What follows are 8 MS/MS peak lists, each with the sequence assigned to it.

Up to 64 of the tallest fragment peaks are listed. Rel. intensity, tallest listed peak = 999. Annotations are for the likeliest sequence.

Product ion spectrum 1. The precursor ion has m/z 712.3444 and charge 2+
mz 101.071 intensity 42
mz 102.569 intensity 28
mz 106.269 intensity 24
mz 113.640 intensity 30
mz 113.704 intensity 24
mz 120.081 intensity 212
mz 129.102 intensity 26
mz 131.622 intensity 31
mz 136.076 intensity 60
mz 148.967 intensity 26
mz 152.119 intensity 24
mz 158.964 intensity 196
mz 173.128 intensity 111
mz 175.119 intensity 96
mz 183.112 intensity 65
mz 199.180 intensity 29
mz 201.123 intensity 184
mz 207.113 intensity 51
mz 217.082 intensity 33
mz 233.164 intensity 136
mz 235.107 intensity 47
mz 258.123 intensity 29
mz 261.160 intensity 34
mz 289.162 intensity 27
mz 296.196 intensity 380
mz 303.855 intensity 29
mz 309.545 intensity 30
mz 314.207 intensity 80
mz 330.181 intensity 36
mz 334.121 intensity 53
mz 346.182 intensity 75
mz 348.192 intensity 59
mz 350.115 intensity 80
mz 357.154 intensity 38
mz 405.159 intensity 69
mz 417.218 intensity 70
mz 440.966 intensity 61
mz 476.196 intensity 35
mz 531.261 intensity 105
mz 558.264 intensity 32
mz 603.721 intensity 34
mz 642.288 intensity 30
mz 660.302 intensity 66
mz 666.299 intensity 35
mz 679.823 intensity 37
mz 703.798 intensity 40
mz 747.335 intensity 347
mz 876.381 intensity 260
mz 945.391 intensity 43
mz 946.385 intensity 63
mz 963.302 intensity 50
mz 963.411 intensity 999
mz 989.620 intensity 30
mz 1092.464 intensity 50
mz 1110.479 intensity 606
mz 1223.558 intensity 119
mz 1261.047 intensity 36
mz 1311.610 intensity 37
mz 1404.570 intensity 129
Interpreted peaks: 175.119: y1, 289.162: y2, 346.182: y3, 417.218: y4, 531.261: y5, 660.302: y6, 747.335: y7, 876.381: y8, 963.411: y9, 1110.479: y10, 1223.558: y11, 201.123: b2, 314.207: b3, 642.288: y6-H2O, 945.391: y9-H2O, 946.385: y9-NH3, 1092.464: y10-H2O, 183.112: b2-H2O, 296.196: b3-H2O, 173.128: a2, 207.113: int(FS-CO), 217.082: int(SE), 233.164: int(LF-CO), 235.107: int(FS), 261.160: int(LF), 330.181: int(SLF-H2O), 348.192: int(SLF), 357.154: int(NAGN), 120.081: immonium F
Peptide: LSLFSESENAGNR
Assignment confidence: 99%

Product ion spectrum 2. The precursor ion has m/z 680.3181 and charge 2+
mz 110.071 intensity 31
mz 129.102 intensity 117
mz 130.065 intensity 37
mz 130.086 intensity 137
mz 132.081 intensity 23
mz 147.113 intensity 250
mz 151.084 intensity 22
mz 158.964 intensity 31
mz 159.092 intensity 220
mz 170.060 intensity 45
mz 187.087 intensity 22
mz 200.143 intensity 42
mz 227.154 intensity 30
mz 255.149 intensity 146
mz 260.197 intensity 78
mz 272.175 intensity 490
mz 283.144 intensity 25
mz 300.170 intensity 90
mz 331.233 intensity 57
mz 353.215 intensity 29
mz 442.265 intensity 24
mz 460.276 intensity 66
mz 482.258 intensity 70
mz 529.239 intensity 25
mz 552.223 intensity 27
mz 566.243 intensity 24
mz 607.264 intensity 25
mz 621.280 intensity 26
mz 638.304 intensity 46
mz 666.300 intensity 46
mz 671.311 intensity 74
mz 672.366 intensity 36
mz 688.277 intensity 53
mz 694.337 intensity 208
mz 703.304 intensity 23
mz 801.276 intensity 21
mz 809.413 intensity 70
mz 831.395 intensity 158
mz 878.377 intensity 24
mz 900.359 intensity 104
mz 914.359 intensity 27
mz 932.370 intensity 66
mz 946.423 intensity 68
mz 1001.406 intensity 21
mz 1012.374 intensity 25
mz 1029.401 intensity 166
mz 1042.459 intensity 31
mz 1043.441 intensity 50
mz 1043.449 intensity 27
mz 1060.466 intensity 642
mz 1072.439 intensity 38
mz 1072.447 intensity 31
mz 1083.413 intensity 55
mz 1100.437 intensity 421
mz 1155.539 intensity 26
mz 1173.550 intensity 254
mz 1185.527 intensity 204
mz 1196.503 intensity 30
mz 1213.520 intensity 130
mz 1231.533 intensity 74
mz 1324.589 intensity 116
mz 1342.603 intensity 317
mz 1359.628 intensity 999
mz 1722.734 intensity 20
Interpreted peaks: 147.113: y1, 260.197: y2, 331.233: y3, 460.276: y4, 694.337: y6, 831.395: y7, 946.423: y8, 1060.466: y9, 1173.550: y10, 300.170: b2, 529.239: b4, 666.300: b5, 900.359: b7, 1029.401: b8, 1100.437: b9, 1213.520: b10, 607.264: b10^2+, 129.102: y1-H2O, 130.086: y1-NH3, 442.265: y4-H2O, 1042.459: y9-H2O, 1043.441: y9-NH3, 1155.539: y10-H2O, 1012.374: b8-NH3, 1083.413: b9-NH3, 1196.503: b10-NH3, 272.175: a2, 638.304: a5, 1001.406: a8, 1072.447: a9, 1185.527: a10, 671.311: parent-H2O^2+, 1359.628: parent, 110.071: immonium H, 159.092: immonium W
Peptide: WINDHPDEALK with a sodium ion in place of a proton (+21.982 Da); the site is not settled
Assignment confidence: 90%

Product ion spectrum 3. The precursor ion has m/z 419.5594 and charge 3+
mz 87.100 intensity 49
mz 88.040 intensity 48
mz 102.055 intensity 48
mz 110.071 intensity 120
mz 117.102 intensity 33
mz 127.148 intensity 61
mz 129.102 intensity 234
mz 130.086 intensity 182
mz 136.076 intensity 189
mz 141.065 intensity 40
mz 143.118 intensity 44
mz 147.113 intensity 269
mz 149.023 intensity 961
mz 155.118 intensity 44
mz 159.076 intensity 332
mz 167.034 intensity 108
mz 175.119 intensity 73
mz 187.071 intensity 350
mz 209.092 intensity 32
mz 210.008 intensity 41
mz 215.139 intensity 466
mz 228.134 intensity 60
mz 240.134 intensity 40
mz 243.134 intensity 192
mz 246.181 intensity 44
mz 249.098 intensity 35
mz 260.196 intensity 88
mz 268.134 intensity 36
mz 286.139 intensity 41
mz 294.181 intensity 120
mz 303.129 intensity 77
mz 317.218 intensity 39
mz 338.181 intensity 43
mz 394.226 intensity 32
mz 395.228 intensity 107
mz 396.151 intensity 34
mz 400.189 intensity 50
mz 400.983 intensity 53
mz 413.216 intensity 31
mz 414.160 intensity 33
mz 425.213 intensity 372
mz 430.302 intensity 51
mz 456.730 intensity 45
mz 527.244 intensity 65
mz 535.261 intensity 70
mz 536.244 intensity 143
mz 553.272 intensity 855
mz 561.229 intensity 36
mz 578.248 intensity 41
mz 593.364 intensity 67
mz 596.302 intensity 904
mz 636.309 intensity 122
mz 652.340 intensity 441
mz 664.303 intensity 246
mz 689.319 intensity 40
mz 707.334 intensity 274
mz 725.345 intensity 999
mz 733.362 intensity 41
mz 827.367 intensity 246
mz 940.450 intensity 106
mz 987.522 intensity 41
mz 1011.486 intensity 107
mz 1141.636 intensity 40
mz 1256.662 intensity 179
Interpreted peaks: 147.113: y1, 246.181: y2, 317.218: y3, 430.302: y4, 593.364: y5, 394.226: y7^2+, 987.522: y9, 527.244: b5, 664.303: b6, 827.367: b7, 940.450: b8, 1011.486: b9, 129.102: y1-H2O, 130.086: y1-NH3, 636.309: a6, 1256.662: parent, 88.040: immonium D, 102.055: immonium E, 110.071: immonium H, 136.076: immonium Y
Peptide: (+26.02)-DKAEGHYIAVK
Assignment confidence: 85%
Alternative assignments: none of these (prob. 15%)

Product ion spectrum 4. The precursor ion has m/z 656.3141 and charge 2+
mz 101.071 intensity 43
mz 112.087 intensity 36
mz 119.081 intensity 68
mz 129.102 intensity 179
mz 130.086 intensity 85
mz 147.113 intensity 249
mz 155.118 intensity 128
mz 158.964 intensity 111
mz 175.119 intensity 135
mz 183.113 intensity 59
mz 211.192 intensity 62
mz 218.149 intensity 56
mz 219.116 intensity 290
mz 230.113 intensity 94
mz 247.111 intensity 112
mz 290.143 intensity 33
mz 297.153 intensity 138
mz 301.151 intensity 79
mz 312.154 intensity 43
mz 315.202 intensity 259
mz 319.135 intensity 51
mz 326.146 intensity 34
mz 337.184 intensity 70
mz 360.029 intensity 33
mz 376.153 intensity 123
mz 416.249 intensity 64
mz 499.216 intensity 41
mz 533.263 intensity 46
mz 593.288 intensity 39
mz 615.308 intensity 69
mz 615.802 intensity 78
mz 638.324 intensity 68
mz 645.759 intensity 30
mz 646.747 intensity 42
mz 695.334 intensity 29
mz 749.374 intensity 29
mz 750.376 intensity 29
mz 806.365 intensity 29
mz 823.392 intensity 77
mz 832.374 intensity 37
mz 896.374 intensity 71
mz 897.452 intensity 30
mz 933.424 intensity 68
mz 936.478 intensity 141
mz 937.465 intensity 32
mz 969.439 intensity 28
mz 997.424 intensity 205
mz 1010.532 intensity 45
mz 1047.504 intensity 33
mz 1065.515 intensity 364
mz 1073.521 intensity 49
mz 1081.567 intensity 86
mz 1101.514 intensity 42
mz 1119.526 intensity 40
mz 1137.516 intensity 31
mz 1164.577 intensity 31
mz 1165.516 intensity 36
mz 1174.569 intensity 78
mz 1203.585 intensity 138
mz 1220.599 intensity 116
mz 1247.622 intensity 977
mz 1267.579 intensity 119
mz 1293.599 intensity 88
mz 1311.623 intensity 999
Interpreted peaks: 147.113: y1, 218.149: y2, 315.202: y3, 416.249: y4, 695.334: y6, 823.392: y7, 936.478: y8, 1065.515: y9, 533.263: y9^2+, 1164.577: y10, 247.111: b2, 376.153: b3, 896.374: b7, 997.424: b8, 1165.516: b10, 129.102: y1-H2O, 130.086: y1-NH3, 806.365: y7-NH3, 1047.504: y9-H2O, 183.113: b2-CH4SO, 312.154: b3-CH4SO, 832.374: b7-CH4SO, 933.424: b8-CH4SO, 1101.514: b10-CH4SO, 219.116: a2, 1137.516: a10, 1311.623: parent, 101.071: immonium Q
Peptide: M(+15.99)VELQQETPAK with a sodium ion in place of a proton (+21.982 Da) (unlocalised)
Assignment confidence: 90%

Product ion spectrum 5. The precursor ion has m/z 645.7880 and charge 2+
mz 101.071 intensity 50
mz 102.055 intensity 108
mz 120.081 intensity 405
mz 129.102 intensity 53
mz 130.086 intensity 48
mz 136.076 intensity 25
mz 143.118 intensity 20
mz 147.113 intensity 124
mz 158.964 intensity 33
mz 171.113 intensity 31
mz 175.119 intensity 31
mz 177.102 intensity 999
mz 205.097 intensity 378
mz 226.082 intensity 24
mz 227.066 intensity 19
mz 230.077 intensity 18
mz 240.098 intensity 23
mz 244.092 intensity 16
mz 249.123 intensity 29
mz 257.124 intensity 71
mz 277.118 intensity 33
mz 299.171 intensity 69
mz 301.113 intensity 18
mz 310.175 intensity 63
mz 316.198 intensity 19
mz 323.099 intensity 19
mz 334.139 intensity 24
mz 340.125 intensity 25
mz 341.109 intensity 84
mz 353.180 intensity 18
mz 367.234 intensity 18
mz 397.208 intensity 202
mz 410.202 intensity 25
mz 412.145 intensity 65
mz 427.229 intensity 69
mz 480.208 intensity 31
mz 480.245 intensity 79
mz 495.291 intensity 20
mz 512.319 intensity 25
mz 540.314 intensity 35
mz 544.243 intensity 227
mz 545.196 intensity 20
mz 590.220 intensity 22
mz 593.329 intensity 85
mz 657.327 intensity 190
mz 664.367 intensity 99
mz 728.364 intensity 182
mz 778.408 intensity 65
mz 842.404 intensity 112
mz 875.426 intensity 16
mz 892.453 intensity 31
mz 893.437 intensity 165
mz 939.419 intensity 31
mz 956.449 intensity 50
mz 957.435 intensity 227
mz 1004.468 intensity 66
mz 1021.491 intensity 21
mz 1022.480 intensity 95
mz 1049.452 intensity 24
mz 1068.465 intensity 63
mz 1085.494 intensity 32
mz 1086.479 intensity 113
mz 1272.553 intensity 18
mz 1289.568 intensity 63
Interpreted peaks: 147.113: y1, 310.175: y2, 397.208: y3, 544.243: y4, 657.327: y5, 728.364: y6, 842.404: y7, 957.435: y8, 1086.479: y9, 205.097: b2, 334.139: b3, 129.102: y1-H2O, 130.086: y1-NH3, 480.245: y4-CH4SO, 593.329: y5-CH4SO, 664.367: y6-CH4SO, 778.408: y7-CH4SO, 893.437: y8-CH4SO, 939.419: y8-H2O, 1022.480: y9-CH4SO, 1068.465: y9-H2O, 545.196: b5-H2O, 177.102: a2, 230.077: int(N(+0.98)N), 249.123: int(FE-CO), 277.118: int(FE), 299.171: int(NAL), 301.113: int(N(+0.98)NA), 102.055: immonium E, 120.081: immonium F, 136.076: immonium Y
Peptide: GFEN(+0.98)NALM(+15.99)SYK
Assignment confidence: 98%

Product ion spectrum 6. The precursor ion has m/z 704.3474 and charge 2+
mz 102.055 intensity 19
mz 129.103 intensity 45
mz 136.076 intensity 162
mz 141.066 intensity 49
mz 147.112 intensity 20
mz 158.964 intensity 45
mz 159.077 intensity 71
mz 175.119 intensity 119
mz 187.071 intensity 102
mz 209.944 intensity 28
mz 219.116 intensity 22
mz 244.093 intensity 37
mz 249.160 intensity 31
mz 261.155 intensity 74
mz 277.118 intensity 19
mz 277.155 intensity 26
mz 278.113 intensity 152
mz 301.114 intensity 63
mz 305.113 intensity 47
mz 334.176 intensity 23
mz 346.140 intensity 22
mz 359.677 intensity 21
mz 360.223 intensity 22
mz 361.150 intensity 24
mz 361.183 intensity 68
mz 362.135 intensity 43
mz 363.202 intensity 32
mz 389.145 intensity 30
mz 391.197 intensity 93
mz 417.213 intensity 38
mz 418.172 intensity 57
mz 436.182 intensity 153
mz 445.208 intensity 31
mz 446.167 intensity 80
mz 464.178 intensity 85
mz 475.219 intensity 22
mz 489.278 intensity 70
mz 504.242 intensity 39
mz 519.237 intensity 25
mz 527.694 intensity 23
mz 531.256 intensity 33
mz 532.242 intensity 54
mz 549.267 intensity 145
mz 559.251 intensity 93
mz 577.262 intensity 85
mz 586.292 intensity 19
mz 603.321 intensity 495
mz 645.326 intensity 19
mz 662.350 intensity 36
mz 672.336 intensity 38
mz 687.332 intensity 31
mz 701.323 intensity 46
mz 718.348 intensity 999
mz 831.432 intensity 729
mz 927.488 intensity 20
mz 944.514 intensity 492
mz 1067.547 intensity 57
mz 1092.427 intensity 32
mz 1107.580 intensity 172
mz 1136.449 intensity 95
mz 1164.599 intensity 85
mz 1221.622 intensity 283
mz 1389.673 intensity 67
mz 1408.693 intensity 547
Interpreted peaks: 175.119: y1, 361.183: y3, 489.278: y4, 603.321: y5, 718.348: y6, 359.677: y6^2+, 831.432: y7, 944.514: y8, 1107.580: y9, 1164.599: y10, 1221.622: y11, 187.071: b2, 244.093: b3, 301.114: b4, 464.178: b5, 577.262: b6, 586.292: y5-NH3, 701.323: y6-NH3, 927.488: y8-NH3, 446.167: b5-H2O, 559.251: b6-H2O, 672.336: b7-H2O, 159.077: a2, 436.182: a5, 549.267: a6, 249.160: int(YL-CO), 277.155: int(YL), 278.113: int(GGY), 334.176: int(GYL), 391.197: int(GGYL), 102.055: immonium E, 136.076: immonium Y
Peptide: GEGGYLIN(+0.98)NKGER
Assignment confidence: 99%

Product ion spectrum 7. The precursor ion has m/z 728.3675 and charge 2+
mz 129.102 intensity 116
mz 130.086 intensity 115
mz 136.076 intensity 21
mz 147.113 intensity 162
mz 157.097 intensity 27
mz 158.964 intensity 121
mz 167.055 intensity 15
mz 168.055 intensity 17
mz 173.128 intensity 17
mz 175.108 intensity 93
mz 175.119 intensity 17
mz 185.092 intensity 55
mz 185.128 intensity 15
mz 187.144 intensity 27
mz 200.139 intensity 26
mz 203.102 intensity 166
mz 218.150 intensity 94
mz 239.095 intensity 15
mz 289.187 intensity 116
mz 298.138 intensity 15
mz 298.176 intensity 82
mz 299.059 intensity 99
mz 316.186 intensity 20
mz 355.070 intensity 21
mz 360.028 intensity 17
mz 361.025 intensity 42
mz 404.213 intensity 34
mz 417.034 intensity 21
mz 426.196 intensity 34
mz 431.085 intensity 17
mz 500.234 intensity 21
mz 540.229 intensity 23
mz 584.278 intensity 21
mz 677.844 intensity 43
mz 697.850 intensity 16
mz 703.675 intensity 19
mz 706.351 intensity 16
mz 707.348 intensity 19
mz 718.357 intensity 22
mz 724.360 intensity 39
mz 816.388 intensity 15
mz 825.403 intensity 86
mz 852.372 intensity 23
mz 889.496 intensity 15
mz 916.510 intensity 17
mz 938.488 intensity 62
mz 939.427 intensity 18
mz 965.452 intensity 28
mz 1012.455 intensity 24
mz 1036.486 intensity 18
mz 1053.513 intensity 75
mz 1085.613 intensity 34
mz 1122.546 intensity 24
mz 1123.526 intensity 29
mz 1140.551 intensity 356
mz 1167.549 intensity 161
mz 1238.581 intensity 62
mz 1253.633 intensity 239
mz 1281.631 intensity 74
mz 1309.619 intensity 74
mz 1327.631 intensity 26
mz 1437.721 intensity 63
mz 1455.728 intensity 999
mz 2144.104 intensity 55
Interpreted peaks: 147.113: y1, 218.150: y2, 289.187: y3, 404.213: y4, 916.510: y9, 1053.513: y10, 1140.551: y11, 1253.633: y12, 677.844: y13^2+, 203.102: b2, 316.186: b3, 540.229: b5, 1167.549: b11, 1238.581: b12, 1309.619: b13, 129.102: y1-H2O, 130.086: y1-NH3, 200.139: y2-H2O, 1036.486: y10-NH3, 1122.546: y11-H2O, 1123.526: y11-NH3, 185.092: b2-H2O, 298.176: b3-H2O, 175.108: a2, 1281.631: a13, 1455.728: parent
Peptide: TTISDLTGQIDAAK + a sodium ion in place of a proton (+21.982 Da) (site open)
Assignment confidence: 90%

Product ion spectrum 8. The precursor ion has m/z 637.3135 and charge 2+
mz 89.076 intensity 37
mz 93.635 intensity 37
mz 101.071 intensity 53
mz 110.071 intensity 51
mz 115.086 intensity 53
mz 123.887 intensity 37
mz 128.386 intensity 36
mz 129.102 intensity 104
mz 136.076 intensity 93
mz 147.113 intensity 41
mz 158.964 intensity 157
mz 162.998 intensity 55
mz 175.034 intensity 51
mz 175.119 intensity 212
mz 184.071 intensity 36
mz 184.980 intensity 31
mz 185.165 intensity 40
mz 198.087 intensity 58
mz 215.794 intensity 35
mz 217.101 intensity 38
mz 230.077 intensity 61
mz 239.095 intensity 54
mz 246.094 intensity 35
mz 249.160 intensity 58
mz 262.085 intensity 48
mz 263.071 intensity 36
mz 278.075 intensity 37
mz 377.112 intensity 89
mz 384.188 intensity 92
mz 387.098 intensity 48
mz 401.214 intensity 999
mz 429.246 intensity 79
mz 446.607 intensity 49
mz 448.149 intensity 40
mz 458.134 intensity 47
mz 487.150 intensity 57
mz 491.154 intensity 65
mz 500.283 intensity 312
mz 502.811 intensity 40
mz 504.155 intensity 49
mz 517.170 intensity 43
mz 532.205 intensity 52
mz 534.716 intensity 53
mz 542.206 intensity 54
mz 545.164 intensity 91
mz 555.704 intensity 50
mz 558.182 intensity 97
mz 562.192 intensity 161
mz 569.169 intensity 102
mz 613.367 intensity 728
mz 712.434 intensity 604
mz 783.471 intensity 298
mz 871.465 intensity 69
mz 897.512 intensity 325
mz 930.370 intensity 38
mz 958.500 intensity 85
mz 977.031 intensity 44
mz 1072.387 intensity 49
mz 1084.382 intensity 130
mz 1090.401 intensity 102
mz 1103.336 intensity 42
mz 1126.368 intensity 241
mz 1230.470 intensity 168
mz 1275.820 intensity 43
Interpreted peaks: 175.119: y1, 401.214: y3, 500.283: y4, 613.367: y5, 712.434: y6, 783.471: y7, 897.512: y8, 230.077: b2, 377.112: b3, 491.154: b4, 562.192: b5, 384.188: y3-NH3, 545.164: b5-NH3, 262.085: int(M(+15.99)N), 263.071: int(DM(+15.99)), 448.149: int(DM(+15.99)NA)
Peptide: NDM(+15.99)NAVLVPER
Assignment confidence: 99%

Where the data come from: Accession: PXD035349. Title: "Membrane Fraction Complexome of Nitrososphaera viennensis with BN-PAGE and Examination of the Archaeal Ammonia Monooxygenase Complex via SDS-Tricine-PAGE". Source species: Nitrososphaera viennensis EN76. Membrane fractions were isolated by ultracentrifugation, solubilised with DDM and separated by 3-12% BN-PAGE or 15% SDS-Tricine-PAGE. Gel bands were reduced, alkylated and digested with trypsin, chymotrypsin or GluC, then desalted on C18 StageTips. Analysis by nanoLC-MS/MS on a Q Exactive HF-X with HCD. Digestion: trypsin. Peaks come from MaxQuant's processed lists, in which most multiply charged fragments are given as 1+.